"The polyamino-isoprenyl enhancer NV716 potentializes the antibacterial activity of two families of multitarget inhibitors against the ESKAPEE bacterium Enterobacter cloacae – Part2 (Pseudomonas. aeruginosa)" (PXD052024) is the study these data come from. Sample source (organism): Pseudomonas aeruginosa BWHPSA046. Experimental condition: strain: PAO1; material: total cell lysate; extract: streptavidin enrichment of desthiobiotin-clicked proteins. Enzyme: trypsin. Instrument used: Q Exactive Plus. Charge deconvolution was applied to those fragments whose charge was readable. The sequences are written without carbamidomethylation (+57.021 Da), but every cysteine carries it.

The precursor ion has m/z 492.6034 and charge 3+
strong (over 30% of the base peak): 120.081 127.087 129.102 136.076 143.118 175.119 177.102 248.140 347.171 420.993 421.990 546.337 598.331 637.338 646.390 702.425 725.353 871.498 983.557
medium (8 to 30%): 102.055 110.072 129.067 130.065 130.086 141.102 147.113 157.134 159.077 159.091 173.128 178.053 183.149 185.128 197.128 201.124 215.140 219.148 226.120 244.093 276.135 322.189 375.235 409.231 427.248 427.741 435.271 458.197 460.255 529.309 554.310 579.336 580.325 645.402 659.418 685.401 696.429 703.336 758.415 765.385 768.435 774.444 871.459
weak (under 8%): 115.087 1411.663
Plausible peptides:
1) ARAELGLGASDLFR: secure
Mods: none
Elemental formula: C64H106N20O20
Precursor mass error: -0.6 ppm
Backbone bonds with an ion: 7 of 13
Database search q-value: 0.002
Source protein: Aconitate hydratase B (acnB, Q9I2V5)
Position in protein: 357-370
Taxon: Pseudomonas aeruginosa
Fragment matches: 175.119 -> y1, 322.189 -> y2, 435.271 -> y3, 637.338 -> y5, 765.385 -> y7, 598.331 -> b6, 768.435 -> b8, 580.325 -> b6-18, 102.055 -> imm E, 120.081 -> imm F